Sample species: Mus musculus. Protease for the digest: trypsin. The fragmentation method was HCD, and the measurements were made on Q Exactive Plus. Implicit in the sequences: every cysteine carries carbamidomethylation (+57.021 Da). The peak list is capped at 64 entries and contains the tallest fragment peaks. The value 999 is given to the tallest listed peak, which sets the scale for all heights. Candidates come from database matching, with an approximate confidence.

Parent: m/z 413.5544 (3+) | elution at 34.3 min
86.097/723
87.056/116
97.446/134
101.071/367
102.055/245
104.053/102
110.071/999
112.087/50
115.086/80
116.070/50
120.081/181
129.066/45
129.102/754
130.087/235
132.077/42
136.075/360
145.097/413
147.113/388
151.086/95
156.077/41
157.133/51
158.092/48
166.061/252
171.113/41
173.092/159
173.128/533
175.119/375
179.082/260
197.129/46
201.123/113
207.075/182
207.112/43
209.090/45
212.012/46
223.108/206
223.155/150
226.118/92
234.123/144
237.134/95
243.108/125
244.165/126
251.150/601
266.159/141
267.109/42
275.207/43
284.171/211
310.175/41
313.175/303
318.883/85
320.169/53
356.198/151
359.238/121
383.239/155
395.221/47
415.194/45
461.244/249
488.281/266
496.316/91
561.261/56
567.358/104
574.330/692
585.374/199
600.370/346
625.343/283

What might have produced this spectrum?
  TANQEQAIVHK	near certain

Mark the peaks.
110.071: immonium H, 129.102: y1-H2O+, 86.097: immonium L/I, 145.097: a2+, 147.113: y1+, 101.071: immonium Q, 102.055: immonium E, 130.087: y1-NH3+, 284.171: y2+, 173.092: b2+, 383.239: y3+, 266.159: y2-H2O+, 87.056: immonium N, 567.358: y5+, 415.194: b4+

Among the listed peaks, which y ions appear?
y1, y2, y3 and y5.

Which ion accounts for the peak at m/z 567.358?
At m/z 567.358: y5+, corresponding to the last 5 residues (AIVHK), charge 1+.